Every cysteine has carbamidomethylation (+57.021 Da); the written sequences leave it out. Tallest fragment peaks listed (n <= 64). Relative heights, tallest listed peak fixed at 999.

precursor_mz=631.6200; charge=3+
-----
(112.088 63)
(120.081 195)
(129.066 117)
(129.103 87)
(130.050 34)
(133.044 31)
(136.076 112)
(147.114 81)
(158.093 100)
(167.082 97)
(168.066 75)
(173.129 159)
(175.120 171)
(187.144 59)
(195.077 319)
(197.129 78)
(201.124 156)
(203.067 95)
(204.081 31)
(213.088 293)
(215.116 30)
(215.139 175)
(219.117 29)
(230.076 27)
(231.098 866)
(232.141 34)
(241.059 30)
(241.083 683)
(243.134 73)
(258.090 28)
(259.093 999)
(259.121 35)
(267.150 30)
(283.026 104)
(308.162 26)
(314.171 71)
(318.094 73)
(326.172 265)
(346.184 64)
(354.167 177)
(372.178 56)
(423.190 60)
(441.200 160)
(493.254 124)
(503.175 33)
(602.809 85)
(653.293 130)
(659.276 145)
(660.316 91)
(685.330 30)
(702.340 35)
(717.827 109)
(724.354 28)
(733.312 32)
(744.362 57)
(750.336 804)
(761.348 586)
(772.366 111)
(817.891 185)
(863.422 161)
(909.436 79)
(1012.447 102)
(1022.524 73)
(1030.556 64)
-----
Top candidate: EEISDDNARLPCFNGR
Confidence: 0.90
PTMs: only the fixed ones
Calculated mass: 1891.8483 Da
Error: -5.3 ppm
Source protein: Segment polarity protein dishevelled homolog DVL-2 (DVL2, O14641)
Labelled peaks: 112.088 is imm. R-NH3, 120.081 is imm. F, 133.044 is imm. C(cam), 158.093 is y1-NH3, 173.129 is int IS-CO, 175.120 is y1, 201.124 is int IS, 203.067 is int SD, 215.116 is y2-NH3, 215.139 is int EI-CO, 230.076 is int DN, 231.098 is a2, 232.141 is y2, 241.083 is b2-H2O, 243.134 is int EI, 258.090 is int PC, 259.093 is b2, 318.094 is int SDD, 346.184 is y3, 354.167 is b3-H2O, 372.178 is b3, 441.200 is b4-H2O, 493.254 is y4, 602.809 is y10²⁺, 660.316 is y11²⁺, 717.827 is y12²⁺, 733.312 is y6-NH3, 750.336 is y6, 761.348 is y13²⁺, 817.891 is y14²⁺, 863.422 is y7

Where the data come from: Sample organism: Homo sapiens. The sample: strain: HEK293T; material: cells; method: Q Exactive, data-dependent MS/MS. Digestion: trypsin. Which fragmentation method? HCD.